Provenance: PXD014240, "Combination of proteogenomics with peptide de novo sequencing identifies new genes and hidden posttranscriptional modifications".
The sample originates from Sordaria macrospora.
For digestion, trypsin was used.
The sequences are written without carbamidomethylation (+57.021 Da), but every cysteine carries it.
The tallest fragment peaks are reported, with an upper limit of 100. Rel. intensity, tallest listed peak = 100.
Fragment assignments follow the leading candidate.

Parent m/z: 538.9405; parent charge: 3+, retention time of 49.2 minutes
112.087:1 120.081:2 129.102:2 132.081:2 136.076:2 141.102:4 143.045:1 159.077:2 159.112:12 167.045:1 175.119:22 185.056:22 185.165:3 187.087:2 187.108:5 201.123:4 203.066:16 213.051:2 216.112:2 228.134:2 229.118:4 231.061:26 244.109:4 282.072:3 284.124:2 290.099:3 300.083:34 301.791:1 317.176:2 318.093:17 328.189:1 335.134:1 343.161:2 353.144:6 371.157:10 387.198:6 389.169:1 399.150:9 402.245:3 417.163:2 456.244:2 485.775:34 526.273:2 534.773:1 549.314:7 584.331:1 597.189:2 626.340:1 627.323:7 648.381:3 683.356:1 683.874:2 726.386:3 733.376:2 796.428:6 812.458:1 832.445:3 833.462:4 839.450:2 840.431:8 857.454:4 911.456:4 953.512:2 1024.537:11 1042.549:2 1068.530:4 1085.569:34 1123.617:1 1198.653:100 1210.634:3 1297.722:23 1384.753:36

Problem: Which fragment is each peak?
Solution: 1198.653 y_10; 1384.753 y_12; 485.775 y_8 2+; 1085.569 y_9; 300.083 b_3-H2O; 231.061 b_2; 1297.722 y_11; 175.119 y_1; 318.093 b_3; 203.066 a_2; 159.112 int SV-CO; 399.150 b_4-H2O; 840.431 y_7-NH3; 627.323 y_5-NH3; 387.198 y_3; 187.108 int SV; 201.123 int VT; 229.118 int LD; 857.454 y_7; 726.386 y_6-NH3; 290.099 a_3; 953.512 y_8-NH3; 228.134 int IN; 213.051 b_2-H2O; 456.244 int LDIN; 683.874 y_12-H2O 2+; 417.163 b_4; 343.161 int DIN; 839.450 y_7-H2O; 526.273 y_4-NH3; 389.169 a_4; 328.189 int VLD; 534.773 y_9-NH3 2+; 626.340 y_5-H2O; 112.087 Imm-R-NH3

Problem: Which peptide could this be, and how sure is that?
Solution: DDSVLDINVTRPDR
Assignment confidence: firm, 99%
Not ruled out: nothing close

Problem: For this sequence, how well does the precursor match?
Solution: Error -0.8 ppm vs. calculated m/z 538.9409.

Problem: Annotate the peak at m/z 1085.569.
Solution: At m/z 1085.569 the ion is y_9, which denotes the last 9 residues (DINVTRPDR), charge 1+.

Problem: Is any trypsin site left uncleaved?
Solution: No site was missed.

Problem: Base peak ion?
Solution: The peak at m/z 1198.653 is y_10: the last 10 residues (LDINVTRPDR), charge 1+.